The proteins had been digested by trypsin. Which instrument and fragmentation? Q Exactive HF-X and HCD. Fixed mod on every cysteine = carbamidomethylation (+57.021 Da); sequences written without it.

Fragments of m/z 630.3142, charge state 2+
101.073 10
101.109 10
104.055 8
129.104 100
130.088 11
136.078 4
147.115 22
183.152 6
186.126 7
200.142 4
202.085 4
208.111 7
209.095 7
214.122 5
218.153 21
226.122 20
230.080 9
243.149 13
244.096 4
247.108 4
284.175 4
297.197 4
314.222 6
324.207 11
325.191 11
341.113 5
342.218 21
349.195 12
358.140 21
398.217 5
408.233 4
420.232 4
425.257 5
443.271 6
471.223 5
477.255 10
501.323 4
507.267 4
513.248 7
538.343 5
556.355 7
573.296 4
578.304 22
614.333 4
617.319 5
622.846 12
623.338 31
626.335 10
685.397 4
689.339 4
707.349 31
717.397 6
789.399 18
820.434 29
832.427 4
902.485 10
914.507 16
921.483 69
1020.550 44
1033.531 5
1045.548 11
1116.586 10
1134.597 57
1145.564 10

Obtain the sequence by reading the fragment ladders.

Converting the precursor at m/z 630.3142 (2+) to neutral mass gives 1258.614 Da.

Beginning at water plus a proton (19.018), read the y ions from the C-terminus:
y1 147.115: +128.097 = K
y2 284.175: +137.060 = H
y3 398.217: +114.042 = N
y4 513.248: +115.031 = D
y5 626.335: +113.087 = L/I
y6 789.399: +163.064 = Y
y7 902.485: +113.086 = L/I
y9 1145.564: +243.079 = a gap that may be D + Q, or E + N (this step gives no order)
Intact peptide (MH+) less the final y ion: 114.06 = N

We read the b series from the N-terminus, starting from a proton (1.007):
b2 230.080: +229.073 = a gap that may be D + N (this step gives no order)
b3 358.140: +128.060 = Q
b4 471.223: +113.083 = L/I

Given the precursor mass, the b ion at 230.080 and the y ion at 1145.564 break bonds that are 115.02 apart: D

matched_peptide = NDQLYIDNHK; calculated_mass = 1258.594 Da. These steps cannot tell L from I.

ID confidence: 99%
Labelled peaks: 147.115 y1; 284.175 y2; 398.217 y3; 513.248 y4; 626.335 y5; 789.399 y6; 902.485 y7; 1145.564 y9; 573.296 y9²⁺; 230.080 b2; 358.140 b3; 471.223 b4; 129.104 y1-H2O; 130.088 y1-NH3; 507.267 y8-NH3²⁺; 341.113 b3-NH3; 202.085 a2; 101.073 immonium Q; 101.109 immonium K; 136.078 immonium Y